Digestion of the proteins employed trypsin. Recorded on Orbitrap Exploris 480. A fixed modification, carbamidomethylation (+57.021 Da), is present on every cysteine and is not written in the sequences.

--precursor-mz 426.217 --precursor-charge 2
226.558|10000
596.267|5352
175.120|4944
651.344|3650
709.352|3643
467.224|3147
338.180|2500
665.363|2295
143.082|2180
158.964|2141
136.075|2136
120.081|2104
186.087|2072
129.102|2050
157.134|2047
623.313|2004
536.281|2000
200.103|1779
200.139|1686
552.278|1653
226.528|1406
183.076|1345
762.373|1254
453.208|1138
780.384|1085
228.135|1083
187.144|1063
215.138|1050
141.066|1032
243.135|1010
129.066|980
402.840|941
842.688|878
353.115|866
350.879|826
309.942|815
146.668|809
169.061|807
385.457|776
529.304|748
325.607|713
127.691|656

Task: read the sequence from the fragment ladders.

The precursor ion (m/z 426.217, charge 2+) has a neutral mass of 850.419 Da.

Stepping through the y ions from the C-terminus, beginning from water plus a proton (19.018):
y1 175.120: +156.102 = R
y2 338.180: +163.060 = Y
y3 467.224: +129.044 = E
y4 596.267: +129.043 = E
y5 709.352: +113.085 = L/I
y6 780.384: +71.032 = A
Mass difference, last y ion to MH+: 71.04 = A

The peptide in the match is AALEEYR, at 850.418 Da by calculation. The mass differences alone cannot distinguish L from I.

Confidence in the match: confident, 99%
Peak identities:
* 596.267 = y4
* 175.120 = y1
* 709.352 = y5
* 467.224 = y3
* 338.180 = y2
* 143.082 = b2
* 136.075 = imm. Y
* 762.373 = y6-18
* 780.384 = y6